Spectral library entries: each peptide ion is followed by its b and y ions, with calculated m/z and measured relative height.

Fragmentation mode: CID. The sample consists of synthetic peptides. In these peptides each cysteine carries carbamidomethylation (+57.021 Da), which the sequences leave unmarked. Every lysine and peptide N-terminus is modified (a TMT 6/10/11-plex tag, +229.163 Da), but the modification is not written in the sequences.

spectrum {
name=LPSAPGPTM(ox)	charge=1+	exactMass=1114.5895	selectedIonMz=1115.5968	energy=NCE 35
# Mass|relative abundance %|ion
950.55|26.0|b8
773.35|94.0|y8
752.45|13.0|b6
695.43|2.0|b5
598.38|100.0|b4
589.27|12.0|y6
527.34|18.0|b3
518.23|69.0|y5
440.31|2.0|b2
421.18|2.0|y4
364.15|4.0|y3
343.25|11.0|b1
}

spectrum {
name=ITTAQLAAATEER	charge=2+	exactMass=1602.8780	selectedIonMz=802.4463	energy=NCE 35
# Mass|relative abundance %|ion
1429.77|17.0|b12
1300.73|13.0|b11
1261.64|100.0|y12
1171.69|8.0|b10
1160.59|36.0|y11
1070.64|27.0|b9
1059.54|30.0|y10
999.60|38.0|b8
988.51|26.0|y9
928.57|39.0|b7
860.45|23.0|y8
857.53|32.0|b6
747.36|33.0|y7
744.45|50.0|b5
676.33|77.0|y6
616.39|21.0|b4
605.29|13.0|y5
545.35|18.0|b3
534.25|6.0|y4
444.30|17.0|b2
433.20|2.0|y3
430.73|1.0|y8^2
343.25|34.0|b1
304.16|20.0|y2
}

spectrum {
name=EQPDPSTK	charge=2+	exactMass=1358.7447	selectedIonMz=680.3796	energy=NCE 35
# Mass|relative abundance %|ion
1001.55|1.0|y7
984.48|5.0|b7
883.44|1.0|b6
873.49|18.0|y6
776.44|2.0|y5
699.35|80.0|b4
661.41|100.0|y4
584.32|3.0|b3
487.27|21.0|b2
477.32|4.0|y2
376.28|5.0|y1
359.21|8.0|b1
331.21|3.0|y4^2
}

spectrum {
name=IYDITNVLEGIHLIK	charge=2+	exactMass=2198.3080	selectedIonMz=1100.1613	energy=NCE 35
# Mass|relative abundance %|ion
1857.07|14.0|y14
1824.05|18.0|b14
1710.96|14.0|b13
1694.01|9.0|y13
1597.88|18.0|b12
1578.98|40.0|y12
1465.89|29.0|y11
1460.82|37.0|b11
1364.85|19.0|y10
1347.74|32.0|b10
1290.71|45.0|b9
1250.80|16.0|y9
1161.67|35.0|b8
1151.73|50.0|y8
1048.59|71.0|b7
1038.65|31.0|y7
949.52|49.0|b6
929.04|6.0|y14^2
912.53|14.0|b14^2
909.61|62.0|y6
855.99|21.0|b13^2
852.59|9.0|y5
847.51|4.0|y13^2
835.48|18.0|b5
799.44|30.0|b12^2
789.99|8.0|y12^2
739.50|63.0|y4
734.43|27.0|b4
733.45|3.0|y11^2
682.93|2.0|y10^2
621.34|100.0|b3
602.44|26.0|y3
506.32|12.0|b2
489.36|31.0|y2
376.28|28.0|y1
343.25|8.0|b1
}

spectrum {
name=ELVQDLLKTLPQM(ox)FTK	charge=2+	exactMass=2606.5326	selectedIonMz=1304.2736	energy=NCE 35
# Mass|relative abundance %|ion
1984.16|3.5|b13
1909.12|5.3|y12
1837.12|5.3|b12
1794.10|28.1|y11
1709.06|3.5|b11
1681.01|14.0|y10
1612.01|100.0|b10
1567.93|24.6|y9
1498.92|42.1|b9
1397.88|64.9|b8
1210.67|36.8|y8
1125.17|15.8|y15^2
1116.64|8.8|b15^2
1109.62|26.3|y7
1068.63|15.8|y14^2
1066.12|10.5|b14^2
1040.62|38.6|b7
1019.09|31.6|y13^2
996.54|91.2|y6
992.58|12.3|b13^2
955.07|14.0|y12^2
927.53|33.3|b6
919.06|5.3|b12^2
899.49|19.3|y5
897.55|36.8|y11^2
855.03|7.0|b11^2
841.01|8.8|y10^2
814.45|80.7|b5
806.51|14.0|b10^2
784.47|8.8|y9^2
771.43|7.0|y4
749.97|1.8|b9^2
699.42|14.0|b4
624.39|10.5|y3
571.37|8.8|b3
477.32|10.5|y2
472.30|17.5|b2
376.28|10.5|y1
}

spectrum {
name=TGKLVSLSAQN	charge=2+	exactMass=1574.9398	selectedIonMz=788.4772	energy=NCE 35
# Mass|relative abundance %|ion
1315.83|5.0|b9
1245.74|3.0|y10
1244.80|4.0|b8
1157.77|6.0|b7
1044.68|4.0|b6
957.65|16.0|b5
858.58|11.0|b4
745.50|3.0|b3
722.45|100.0|b10^2
718.37|1.0|y7
658.42|23.0|b9^2
623.37|31.0|y10^2
619.30|1.0|y6
579.39|22.0|b7^2
532.27|1.0|y5
522.84|15.0|b6^2
479.33|11.0|b5^2
261.12|2.0|y2
}

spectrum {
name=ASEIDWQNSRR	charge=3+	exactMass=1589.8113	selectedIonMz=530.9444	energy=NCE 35
# Mass|relative abundance %|ion
745.39|40.0|b5
708.86|5.0|b10^2
630.37|3.0|b4
537.78|6.0|y8^2
517.28|8.0|b3
423.72|100.0|y6^2
175.12|2.0|y1
}

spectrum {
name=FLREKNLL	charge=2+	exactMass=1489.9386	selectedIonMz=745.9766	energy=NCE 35
# Mass|relative abundance %|ion
1246.77|1.0|b6
1132.72|1.0|b5
1114.71|7.0|y7
1001.63|5.0|y6
845.53|14.0|y5
775.47|16.0|b4
716.49|45.0|y4
680.43|100.0|b7^2
646.42|13.0|b3
623.89|65.0|b6^2
566.87|10.0|b5^2
557.86|3.0|y7^2
501.32|3.0|y6^2
490.32|6.0|b2
377.24|7.0|b1
359.23|11.0|y3
}

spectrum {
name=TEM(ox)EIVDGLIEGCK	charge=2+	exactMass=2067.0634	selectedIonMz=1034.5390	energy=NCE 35
# Mass|relative abundance %|ion
1475.75|8.0|b11
1346.71|4.0|b10
1332.74|8.0|y10
1233.62|8.0|b9
1219.66|12.0|y9
1120.54|20.0|b8
1063.52|48.0|b7
1005.56|100.0|y7
948.49|16.0|b6
849.42|8.0|b5
835.45|16.0|y5
736.34|8.0|b4
722.37|16.0|y4
593.33|28.0|y3
460.26|8.0|b2
376.28|4.0|y1
}

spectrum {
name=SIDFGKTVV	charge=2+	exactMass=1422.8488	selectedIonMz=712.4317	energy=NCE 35
# Mass|relative abundance %|ion
1107.66|8.0|y8
994.58|16.0|y7
879.55|81.0|y6
749.40|2.0|b5
732.48|10.0|y5
692.38|7.0|b4
675.46|4.0|y4
653.89|90.0|b8^2
604.36|50.0|b7^2
553.83|27.0|b6^2
545.31|100.0|b3
430.29|8.0|b2
318.20|2.0|y3
317.20|10.0|b1
}

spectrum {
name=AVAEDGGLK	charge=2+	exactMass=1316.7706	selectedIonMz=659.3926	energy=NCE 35
# Mass|relative abundance %|ion
1017.58|17.0|y8
942.51|12.0|b8
918.51|25.0|y7
847.47|12.0|y6
829.43|11.0|b7
772.40|5.0|b6
718.43|16.0|y5
715.38|82.0|b5
603.40|100.0|y4
600.36|23.0|b4
546.38|8.0|y3
509.29|4.0|y8^2
489.36|8.0|y2
471.31|16.0|b3
459.76|4.0|y7^2
400.28|20.0|b2
376.28|29.0|y1
302.21|2.0|y4^2
301.21|17.0|b1
}

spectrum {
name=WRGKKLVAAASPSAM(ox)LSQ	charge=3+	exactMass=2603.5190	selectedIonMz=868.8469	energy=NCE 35
# Mass|relative abundance %|ion
1229.73|36.7|b17^2
1186.22|56.7|b16^2
1129.67|100.0|b15^2
1056.16|80.0|b14^2
1020.64|26.7|b13^2
928.60|93.4|b11^2
907.42|3.3|y9
885.08|40.0|b10^2
849.56|23.3|b9^2
836.38|30.0|y8
814.04|90.0|b8^2
809.96|6.7|y14^2
778.52|20.0|b7^2
749.35|10.0|y7
728.99|3.3|b6^2
672.45|3.3|b5^2
}

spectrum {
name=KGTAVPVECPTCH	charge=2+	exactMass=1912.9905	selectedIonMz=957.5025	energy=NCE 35
# Mass|relative abundance %|ion
1758.93|7.0|b12
1598.90|4.0|b11
1400.80|17.0|b9
1327.58|5.0|y12
1270.56|1.0|y11
1240.77|37.0|b8
1169.51|2.0|y10
1111.72|19.0|b7
1098.47|4.0|y9
1012.66|3.0|b6
999.40|57.0|y8
915.60|100.0|b5
902.35|9.0|y7
879.97|32.0|b12^2
816.53|28.0|b4
803.28|8.0|y6
799.95|11.0|b11^2
749.43|2.0|b10^2
745.50|4.0|b3
700.90|21.0|b9^2
674.24|14.0|y5
644.45|2.0|b2
620.89|7.0|b8^2
587.43|9.0|b1
556.37|2.0|b7^2
514.21|17.0|y4
417.16|1.0|y3
316.11|2.0|y2
}

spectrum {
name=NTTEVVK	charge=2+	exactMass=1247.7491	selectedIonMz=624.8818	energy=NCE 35
# Mass|relative abundance %|ion
905.55|49.0|y6
873.49|73.0|b6
804.50|40.0|y5
774.42|72.0|b5
703.46|31.0|y4
675.35|65.0|b4
574.41|96.0|y3
546.31|41.0|b3
475.34|44.0|y2
445.26|27.0|b2
376.28|100.0|y1
352.23|1.0|y4^2
344.21|28.0|b1
}